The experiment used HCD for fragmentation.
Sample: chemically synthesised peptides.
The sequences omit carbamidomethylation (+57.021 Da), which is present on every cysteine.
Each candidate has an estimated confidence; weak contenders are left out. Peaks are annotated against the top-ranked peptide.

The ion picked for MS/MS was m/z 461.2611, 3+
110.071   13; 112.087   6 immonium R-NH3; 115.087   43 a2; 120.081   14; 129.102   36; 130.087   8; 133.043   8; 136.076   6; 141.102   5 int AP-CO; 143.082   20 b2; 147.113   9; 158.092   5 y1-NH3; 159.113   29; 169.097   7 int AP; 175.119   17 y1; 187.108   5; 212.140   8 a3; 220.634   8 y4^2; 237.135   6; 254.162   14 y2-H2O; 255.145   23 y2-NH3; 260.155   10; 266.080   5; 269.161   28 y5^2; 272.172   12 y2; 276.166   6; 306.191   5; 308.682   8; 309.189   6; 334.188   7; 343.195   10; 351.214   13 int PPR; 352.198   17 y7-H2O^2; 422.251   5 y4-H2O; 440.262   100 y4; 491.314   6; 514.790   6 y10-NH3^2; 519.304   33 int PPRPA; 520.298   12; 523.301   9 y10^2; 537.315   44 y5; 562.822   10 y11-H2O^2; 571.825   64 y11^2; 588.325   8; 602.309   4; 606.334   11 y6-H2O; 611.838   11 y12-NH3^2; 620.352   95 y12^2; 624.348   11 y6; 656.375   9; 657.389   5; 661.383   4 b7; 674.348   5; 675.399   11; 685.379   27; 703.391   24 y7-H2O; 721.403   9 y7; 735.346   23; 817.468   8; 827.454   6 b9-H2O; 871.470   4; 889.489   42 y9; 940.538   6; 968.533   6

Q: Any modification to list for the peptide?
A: No reportable modification.

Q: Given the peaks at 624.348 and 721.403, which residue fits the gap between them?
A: The spacing of 97.055 matches proline (P), whose residue mass is 97.053.

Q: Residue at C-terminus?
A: Arginine (R).

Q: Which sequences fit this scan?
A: AAPPRPAPSPPAPR (confidence 99%)

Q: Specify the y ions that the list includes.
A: y1, y2, y4, y5, y6, y7, y9, y10, y11 and y12.